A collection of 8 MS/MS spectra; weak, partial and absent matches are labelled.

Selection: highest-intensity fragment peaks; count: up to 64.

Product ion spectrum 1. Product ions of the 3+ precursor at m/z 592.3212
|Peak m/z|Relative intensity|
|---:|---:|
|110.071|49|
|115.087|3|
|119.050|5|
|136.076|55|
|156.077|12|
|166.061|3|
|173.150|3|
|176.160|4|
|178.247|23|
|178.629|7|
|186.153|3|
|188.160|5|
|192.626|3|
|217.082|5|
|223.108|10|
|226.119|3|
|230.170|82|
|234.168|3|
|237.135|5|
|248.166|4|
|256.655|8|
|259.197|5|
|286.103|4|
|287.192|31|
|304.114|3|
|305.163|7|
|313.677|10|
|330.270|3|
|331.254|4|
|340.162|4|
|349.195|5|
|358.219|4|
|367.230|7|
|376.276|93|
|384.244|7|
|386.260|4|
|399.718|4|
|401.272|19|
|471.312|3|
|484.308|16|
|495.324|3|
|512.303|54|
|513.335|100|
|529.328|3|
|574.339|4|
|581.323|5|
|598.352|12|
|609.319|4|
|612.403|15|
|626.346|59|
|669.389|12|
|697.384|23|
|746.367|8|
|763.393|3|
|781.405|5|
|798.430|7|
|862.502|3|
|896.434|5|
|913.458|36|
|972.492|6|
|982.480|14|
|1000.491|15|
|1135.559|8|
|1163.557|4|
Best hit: (tmt)-GPQNATDSYVHK(tmt)
Match probability: 0.99
Elemental formula: C72[13C]8H125N19[15N]2O24; Precursor error: +0.1 ppm; Share of listed intensity explained: 80%; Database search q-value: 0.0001; Protein: Pleiotropic regulator 1 (PLRG1, O43660)
Interpreted peaks:
110.071	imm H
136.076	imm Y
217.082	int TD
226.119	int PQ
230.170	cleaved tag
237.135	int VH
259.197	a1
286.103	int TDS-H2O
287.192	b1
304.114	int TDS
340.162	int PQN
376.276	y1
384.244	b2
484.308	a3
495.324	y2-H2O
512.303	b3
513.335	y2
598.352	a4
609.319	b4-NH3
612.403	y3
626.346	b4
669.389	a5
697.384	b5
781.405	b6-NH3
798.430	b6
862.502	y5
896.434	b7-NH3
913.458	b7
972.492	a8
982.480	b8-H2O
1000.491	b8
1135.559	a9
1163.557	b9

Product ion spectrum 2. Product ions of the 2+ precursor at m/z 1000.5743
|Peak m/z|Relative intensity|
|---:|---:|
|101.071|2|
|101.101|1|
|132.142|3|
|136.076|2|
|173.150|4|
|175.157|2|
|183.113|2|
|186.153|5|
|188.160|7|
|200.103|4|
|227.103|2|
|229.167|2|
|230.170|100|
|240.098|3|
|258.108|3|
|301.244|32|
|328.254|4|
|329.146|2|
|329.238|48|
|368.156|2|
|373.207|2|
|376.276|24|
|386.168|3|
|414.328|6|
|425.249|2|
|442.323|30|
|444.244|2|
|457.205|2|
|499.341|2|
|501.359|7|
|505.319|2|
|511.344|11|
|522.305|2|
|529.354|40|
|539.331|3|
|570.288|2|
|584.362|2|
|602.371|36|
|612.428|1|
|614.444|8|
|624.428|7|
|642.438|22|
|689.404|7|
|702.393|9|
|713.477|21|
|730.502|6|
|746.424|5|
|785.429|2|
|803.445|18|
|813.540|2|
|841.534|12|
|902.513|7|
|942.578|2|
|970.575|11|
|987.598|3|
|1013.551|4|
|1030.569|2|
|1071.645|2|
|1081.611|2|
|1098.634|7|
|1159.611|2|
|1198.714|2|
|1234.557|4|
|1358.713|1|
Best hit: (tmt)-VLSLAQEQVGGSPEK(tmt)
Match probability: 0.99
Elemental formula: C82[13C]8H152N20[15N]2O28; Precursor error: -0.8 ppm; Share of listed intensity explained: 87%; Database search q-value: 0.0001
Interpreted peaks:
101.071	imm Q
200.103	int AQ
227.103	int PE
230.170	cleaved tag
240.098	int QE-H2O
258.108	int QE
301.244	a1
329.146	int AQE
329.238	b1
368.156	int QEQ-H2O
376.276	y1
386.168	int QEQ
414.328	a2
442.323	b2
457.205	int AQEQ
501.359	a3
505.319	y2
511.344	b3-H2O
529.354	b3
584.362	y3-H2O
602.371	y3
614.444	a4
624.428	b4-H2O
642.438	b4
689.404	y4
713.477	b5
746.424	y5
785.429	y6-H2O
803.445	y6
813.540	a6
841.534	b6
902.513	y7
942.578	a7
970.575	b7
1013.551	y8-NH3
1030.569	y8
1081.611	b8-NH3
1098.634	b8
1159.611	y9
1358.713	y11

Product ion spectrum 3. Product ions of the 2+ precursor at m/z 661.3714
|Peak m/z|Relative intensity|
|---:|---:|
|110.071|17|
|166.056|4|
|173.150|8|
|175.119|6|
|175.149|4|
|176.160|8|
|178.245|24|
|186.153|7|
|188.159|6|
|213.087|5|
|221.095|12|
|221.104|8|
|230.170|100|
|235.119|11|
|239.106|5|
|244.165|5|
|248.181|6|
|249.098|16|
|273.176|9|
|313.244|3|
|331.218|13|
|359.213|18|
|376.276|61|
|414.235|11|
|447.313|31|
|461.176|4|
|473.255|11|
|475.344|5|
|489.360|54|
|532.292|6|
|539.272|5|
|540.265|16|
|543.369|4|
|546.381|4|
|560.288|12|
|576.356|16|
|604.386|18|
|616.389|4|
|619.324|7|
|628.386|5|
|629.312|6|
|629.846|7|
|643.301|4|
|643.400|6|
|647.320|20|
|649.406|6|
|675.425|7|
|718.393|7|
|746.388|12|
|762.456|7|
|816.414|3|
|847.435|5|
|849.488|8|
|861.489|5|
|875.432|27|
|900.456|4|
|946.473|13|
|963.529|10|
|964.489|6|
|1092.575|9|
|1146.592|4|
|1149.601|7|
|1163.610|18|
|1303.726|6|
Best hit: (tmt)-ENSSVEAK(tmt)
Match probability: 0.99
Elemental formula: C50[13C]8H98N12[15N]2O20; Precursor error: -0.6 ppm; Share of listed intensity explained: 51%; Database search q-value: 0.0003; Protein: Cyclin-dependent kinase 12 (CDK12, Q9NYV4)
Interpreted peaks:
230.170	cleaved tag
331.218	a1
359.213	b1
376.276	y1
447.313	y2
473.255	b2
532.292	a3
560.288	b3
576.356	y3
619.324	a4
629.312	b4-H2O
647.320	b4
675.425	y4
718.393	a5
746.388	b5
762.456	y5
847.435	a6
849.488	y6
875.432	b6
946.473	b7
963.529	y7

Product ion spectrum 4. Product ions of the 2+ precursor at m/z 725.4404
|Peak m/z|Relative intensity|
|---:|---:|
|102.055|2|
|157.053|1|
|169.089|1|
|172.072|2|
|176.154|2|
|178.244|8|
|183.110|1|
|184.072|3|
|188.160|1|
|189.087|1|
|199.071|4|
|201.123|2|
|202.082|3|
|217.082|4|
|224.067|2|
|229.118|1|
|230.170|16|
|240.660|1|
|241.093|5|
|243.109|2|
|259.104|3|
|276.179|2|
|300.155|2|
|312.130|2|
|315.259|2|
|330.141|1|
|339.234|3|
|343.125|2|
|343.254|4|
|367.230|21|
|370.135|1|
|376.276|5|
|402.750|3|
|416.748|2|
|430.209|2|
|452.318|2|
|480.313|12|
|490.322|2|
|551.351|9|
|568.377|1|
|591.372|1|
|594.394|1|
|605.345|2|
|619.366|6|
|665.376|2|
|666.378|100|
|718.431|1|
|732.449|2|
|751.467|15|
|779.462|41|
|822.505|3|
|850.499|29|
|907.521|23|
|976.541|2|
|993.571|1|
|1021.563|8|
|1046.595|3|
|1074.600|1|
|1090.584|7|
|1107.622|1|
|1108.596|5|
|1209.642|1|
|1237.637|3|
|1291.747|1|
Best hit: (tmt)-LFEILNDK(tmt)
Match probability: 0.90
Elemental formula: C62[13C]8H114N12[15N]2O18; Precursor error: +1.2 ppm; Share of listed intensity explained: 11%; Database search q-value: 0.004; Protein: Probable ATP-dependent RNA helicase DDX59 (DDX59, Q5T1V6)
Interpreted peaks:
102.055	imm E
230.170	cleaved tag
315.259	a1
343.254	b1
376.276	y1
490.322	b2
591.372	a3
605.345	y3
619.366	b3
718.431	y4
732.449	b4
1074.600	b7
1107.622	y7

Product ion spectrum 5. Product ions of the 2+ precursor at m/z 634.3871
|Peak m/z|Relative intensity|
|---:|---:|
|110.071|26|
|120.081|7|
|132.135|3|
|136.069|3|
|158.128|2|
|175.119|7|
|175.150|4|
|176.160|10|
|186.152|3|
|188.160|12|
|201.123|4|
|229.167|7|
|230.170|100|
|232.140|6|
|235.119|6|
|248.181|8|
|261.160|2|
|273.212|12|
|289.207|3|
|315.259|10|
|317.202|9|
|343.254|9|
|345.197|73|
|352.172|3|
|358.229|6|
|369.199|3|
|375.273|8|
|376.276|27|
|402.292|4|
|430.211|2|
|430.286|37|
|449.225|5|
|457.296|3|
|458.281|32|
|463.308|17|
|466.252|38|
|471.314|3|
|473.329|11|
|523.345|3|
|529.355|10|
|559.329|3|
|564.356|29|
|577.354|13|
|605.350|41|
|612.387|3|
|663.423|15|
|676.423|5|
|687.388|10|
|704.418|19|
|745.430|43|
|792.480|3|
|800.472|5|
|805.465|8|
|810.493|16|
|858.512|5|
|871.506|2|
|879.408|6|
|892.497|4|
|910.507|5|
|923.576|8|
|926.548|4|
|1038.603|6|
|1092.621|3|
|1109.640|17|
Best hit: (tmt)-DIFVTSK(tmt)
Match probability: 0.99
Elemental formula: C53[13C]8H100N10[15N]2O16; Precursor error: +0.6 ppm; Share of listed intensity explained: 58%; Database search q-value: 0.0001; Protein: Prolow-density lipoprotein receptor-related protein 1 (LRP1, Q07954)
Interpreted peaks:
120.081	imm F
201.123	int VT
230.170	cleaved tag
261.160	int IF
317.202	a1
345.197	b1
376.276	y1
430.286	a2
458.281	b2
463.308	y2
564.356	y3
577.354	a3
605.350	b3
663.423	y4
676.423	a4
704.418	b4
792.480	y5-H2O
805.465	b5
810.493	y5
892.497	b6
923.576	y6

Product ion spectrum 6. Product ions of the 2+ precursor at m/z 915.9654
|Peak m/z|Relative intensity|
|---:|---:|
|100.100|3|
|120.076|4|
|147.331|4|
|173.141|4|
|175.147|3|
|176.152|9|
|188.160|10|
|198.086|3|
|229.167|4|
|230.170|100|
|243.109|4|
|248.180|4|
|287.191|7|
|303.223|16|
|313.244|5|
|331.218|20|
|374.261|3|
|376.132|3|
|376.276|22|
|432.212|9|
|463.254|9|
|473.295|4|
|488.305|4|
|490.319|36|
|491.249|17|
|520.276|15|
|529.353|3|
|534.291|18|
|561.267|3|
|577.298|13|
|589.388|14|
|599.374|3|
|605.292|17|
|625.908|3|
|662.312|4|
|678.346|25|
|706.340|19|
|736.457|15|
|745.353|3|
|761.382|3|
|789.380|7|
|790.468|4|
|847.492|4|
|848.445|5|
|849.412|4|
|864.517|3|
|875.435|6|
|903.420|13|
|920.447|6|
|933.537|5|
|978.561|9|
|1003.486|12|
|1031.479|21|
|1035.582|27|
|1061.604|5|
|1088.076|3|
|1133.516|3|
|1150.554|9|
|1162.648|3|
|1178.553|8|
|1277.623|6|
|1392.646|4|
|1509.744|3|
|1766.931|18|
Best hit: (tmt)-TC(cam)NTM(ox)NQFVNK(tmt)
Match probability: 0.99
Elemental formula: C71[13C]8H129N19[15N]2O24S2; Precursor error: -0.4 ppm; Share of listed intensity explained: 62%; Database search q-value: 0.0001; Protein: COP9 signalosome complex subunit 6 (COPS6, Q7L5N1)
Interpreted peaks:
230.170	cleaved tag
303.223	a1
331.218	b1
376.132	int C(cam)NT
376.276	y1
463.254	a2
473.295	y2-NH3
490.319	y2
491.249	b2
577.298	a3
589.388	y3
605.292	b3
678.346	a4
706.340	b4
736.457	y4
789.380	b5-CH4SO
847.492	y5-NH3
864.517	y5
903.420	b6-CH4SO
978.561	y6
1031.479	b7-CH4SO
1162.648	y8-CH4SO
1178.553	b8-CH4SO
1277.623	b9-CH4SO

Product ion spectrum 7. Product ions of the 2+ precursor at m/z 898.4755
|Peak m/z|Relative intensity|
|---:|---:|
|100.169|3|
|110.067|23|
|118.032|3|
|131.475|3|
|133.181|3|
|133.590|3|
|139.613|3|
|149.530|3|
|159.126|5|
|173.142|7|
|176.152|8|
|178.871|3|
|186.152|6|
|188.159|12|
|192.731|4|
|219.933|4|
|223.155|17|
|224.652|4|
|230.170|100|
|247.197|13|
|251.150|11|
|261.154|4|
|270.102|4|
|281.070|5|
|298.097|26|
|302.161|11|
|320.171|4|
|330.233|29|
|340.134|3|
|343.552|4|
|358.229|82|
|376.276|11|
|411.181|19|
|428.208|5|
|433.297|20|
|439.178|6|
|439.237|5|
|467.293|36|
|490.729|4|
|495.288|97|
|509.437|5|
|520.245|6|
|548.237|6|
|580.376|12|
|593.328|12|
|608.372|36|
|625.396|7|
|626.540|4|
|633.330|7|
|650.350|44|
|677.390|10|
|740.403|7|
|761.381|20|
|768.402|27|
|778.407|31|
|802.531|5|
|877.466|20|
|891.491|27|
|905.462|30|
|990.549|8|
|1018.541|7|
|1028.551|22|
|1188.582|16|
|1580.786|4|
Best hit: (tmt)-QHIC(cam)HIQGC(cam)GK(tmt)
Match probability: 0.99
Elemental formula: C70[13C]8H128N22[15N]2O20S2; Precursor error: -1.3 ppm; Share of listed intensity explained: 79%; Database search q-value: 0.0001; Protein: Transcription factor Sp1 (SP1, P08047)
Interpreted peaks:
223.155	int HI-CO
230.170	cleaved tag
251.150	int HI
270.102	int C(cam)H-CO
298.097	int C(cam)H
330.233	a1
358.229	b1
376.276	y1
411.181	int HIC(cam)
433.297	y2
467.293	a2
495.288	b2
548.237	int HIC(cam)H
580.376	a3
593.328	y3
608.372	b3
650.350	y4
740.403	a4
761.381	y5-NH3
768.402	b4
778.407	y5
877.466	a5
891.491	y6
905.462	b5
990.549	a6
1018.541	b6
1028.551	y7
1188.582	y8

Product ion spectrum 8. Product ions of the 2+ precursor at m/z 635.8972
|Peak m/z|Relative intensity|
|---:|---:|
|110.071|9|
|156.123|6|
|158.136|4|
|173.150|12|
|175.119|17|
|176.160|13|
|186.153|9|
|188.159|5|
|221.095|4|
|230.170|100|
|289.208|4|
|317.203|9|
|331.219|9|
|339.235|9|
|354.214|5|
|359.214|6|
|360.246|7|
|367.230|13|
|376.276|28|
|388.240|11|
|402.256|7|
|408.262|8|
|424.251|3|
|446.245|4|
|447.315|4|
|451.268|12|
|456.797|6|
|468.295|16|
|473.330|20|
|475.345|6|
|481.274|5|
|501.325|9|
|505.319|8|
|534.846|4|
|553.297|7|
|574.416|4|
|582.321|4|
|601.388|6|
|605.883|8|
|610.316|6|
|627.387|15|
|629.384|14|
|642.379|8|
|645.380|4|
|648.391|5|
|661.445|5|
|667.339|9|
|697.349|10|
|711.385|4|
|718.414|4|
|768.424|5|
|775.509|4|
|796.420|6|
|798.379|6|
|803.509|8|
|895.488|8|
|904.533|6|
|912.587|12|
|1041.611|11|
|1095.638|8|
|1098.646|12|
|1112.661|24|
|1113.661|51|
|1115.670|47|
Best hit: (tmt)-ESK(tmt)PPVR
Match probability: 0.75
Interpreted peaks:
175.119	y1
230.170	cleaved tag
331.219	a1
354.214	y3-NH3
359.214	b1
446.245	b2
451.268	y4-NH3
456.797	y6^2
468.295	y4
627.387	p-NH3^2
775.509	a3
803.509	b3
912.587	y6

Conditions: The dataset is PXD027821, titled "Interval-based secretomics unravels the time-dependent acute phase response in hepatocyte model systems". Organism: Homo sapiens. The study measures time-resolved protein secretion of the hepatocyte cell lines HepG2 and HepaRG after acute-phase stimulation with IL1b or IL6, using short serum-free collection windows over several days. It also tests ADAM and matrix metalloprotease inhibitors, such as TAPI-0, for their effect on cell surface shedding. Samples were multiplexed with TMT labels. The proteins had been digested by trypsin. Analysis was carried out on Q Exactive.